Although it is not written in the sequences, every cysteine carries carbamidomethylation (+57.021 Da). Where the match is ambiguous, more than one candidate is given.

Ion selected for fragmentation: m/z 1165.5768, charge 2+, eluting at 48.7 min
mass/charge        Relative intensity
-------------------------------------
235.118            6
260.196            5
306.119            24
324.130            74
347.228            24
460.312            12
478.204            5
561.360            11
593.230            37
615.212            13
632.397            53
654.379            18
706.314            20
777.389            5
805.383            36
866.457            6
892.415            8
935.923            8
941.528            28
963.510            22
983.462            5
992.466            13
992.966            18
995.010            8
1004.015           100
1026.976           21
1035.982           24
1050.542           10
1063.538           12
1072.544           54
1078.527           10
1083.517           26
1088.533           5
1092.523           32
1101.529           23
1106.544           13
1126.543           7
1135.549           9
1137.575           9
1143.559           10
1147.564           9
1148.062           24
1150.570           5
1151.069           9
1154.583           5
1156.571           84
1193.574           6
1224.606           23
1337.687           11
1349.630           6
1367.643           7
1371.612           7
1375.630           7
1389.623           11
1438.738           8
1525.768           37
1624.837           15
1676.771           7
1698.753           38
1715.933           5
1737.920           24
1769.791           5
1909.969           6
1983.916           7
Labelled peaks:
| m/z | ion |
|---|---|
| 260.196 | y2 +LK |
| 347.228 | y3 +S |
| 460.312 | y4 +L |
| 561.360 | y5 +T |
| 632.397 | y6 +A |
| 866.457 | y8 +PD[Cation:Na] |
| 963.510 | y9 +P |
| 1050.542 | y10 +S |
| 1137.575 | y11 +S |
| 1224.606 | y12 +S |
| 1337.687 | y13 +L |
| 1438.738 | y14 +T |
| 1525.768 | y15 +S |
| 1624.837 | y16 +V |
| 1737.920 | y17 +L |
| 1909.969 | y19 +GD |
| 1004.015 | y20^2+ +P |
| 1072.544 | y21^2+ +H |
| 324.130 | b3 +GEH |
| 478.204 | b5 +PG |
| 593.230 | b6 +D |
| 706.314 | b7 +L |
| 805.383 | b8 +V |
| 892.415 | b9 +S |
| 1106.544 | b11 +TL |
| 1193.574 | b12 +S |
| 1367.643 | b14 +SS |
| 1698.753 | b17 +PPD[Cation:Na] |
| 1769.791 | b18 +A |
| 935.923 | b19^2+ +T |
| 1983.916 | b20 +L |
| 992.466 | b20^2+ |
| 1035.982 | b21^2+ +S |
| 1092.523 | b22^2+ +L |
| 995.010 | y20-H2O^2+ |
| 1063.538 | y21-H2O^2+ |
| 306.119 | b3-H2O |
| 1088.533 | b11-H2O |
| 1349.630 | b14-H2O |
| 983.462 | b20-H2O^2+ |
| 1026.976 | b21-H2O^2+ |
| 1083.517 | b22-H2O^2+ |
| 777.389 | a8 |
| 1156.571 | precursor-H2O^2+ |
| 235.118 | internal HP |
| 992.966 | b20^2+ isotope |
Best match: GEHPGDLVSTLSSSPPDATLSLK with a sodium ion in place of a proton (+21.982 Da); the site is not settled, very likely

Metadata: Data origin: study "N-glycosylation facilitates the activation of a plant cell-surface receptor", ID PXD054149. Organism(s): Arabidopsis thaliana. Recorded for this sample: material: seedlings, MIK2-HA gel band; genotype: 35S::MIK2-HA overexpression; time: 2 weeks; medium: 1/2 MS plates; extract: anti-HA immunoprecipitation, in-gel trypsin digest. Protein cleavage by trypsin. Instrument: Orbitrap Fusion Lumos; fragmentation: HCD.